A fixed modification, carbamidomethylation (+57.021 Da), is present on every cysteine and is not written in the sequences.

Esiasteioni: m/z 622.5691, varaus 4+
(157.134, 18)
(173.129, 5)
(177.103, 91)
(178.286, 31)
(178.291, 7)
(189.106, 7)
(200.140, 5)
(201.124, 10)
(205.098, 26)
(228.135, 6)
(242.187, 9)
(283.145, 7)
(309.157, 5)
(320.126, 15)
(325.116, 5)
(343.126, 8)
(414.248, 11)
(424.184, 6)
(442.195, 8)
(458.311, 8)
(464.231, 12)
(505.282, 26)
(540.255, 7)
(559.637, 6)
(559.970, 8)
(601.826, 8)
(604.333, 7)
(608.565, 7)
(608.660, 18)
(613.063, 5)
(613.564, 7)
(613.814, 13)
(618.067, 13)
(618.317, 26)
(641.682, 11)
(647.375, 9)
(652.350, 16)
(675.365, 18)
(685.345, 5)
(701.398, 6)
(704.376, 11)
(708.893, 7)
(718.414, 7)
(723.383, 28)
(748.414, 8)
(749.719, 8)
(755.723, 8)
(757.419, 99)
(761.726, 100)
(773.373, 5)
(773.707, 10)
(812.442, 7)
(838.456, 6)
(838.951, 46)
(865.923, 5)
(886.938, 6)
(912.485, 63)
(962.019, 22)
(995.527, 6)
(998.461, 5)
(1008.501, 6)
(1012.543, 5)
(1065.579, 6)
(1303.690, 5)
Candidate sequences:
1. GFDGSTVFYPLTHNLHQDGILR: 0.99
Mods: none
Chemical formula: C113H167N31O33
Error: +5.2 ppm
Matched intensity: 73%
Bond coverage: 15 of 21
From protein: N5-carboxyaminoimidazole ribonucleotide synthase (purK, P09029)
Residues: 169-190
Residues whose order the peaks leave open: G1-F2, N14-L15, Q17-D18, G19-R22
Annotation: TV-CO internal (173.129) | a2 (177.103) | NL-CO internal (200.140) | TV internal (201.124) | b2 (205.098) | NL internal (228.135) | b3 (320.126) | y4 (458.311) | y13+++ (505.282) | y14+++ (559.637) | y14+++ 13C (559.970) | y10++ (601.826) | y15+++ (608.660) | parent-H2O++++ (618.067) | parent-NH3++++ (618.317) | y16+++ (641.682) | y11++ (652.350) | y17+++ (675.365) | y6 (701.398) | y18+++ (704.376) | y12++ (708.893) | y19+++ (723.383) | y13-H2O++ (748.414) | y13++ (757.419) | y20+++ (761.726) | y7 (838.456) | y14++ (838.951) | y15++ (912.485) | y16++ (962.019) | y17++ (1012.543) | y9 (1065.579) | y11 (1303.690)

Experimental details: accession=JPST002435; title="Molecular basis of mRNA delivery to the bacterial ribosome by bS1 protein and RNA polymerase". Biological source: Escherichia coli. The sample: fraction: peptide SEC fraction 8. The protease used was trypsin. MS instrument: Orbitrap Fusion Lumos | fragmentation: HCD.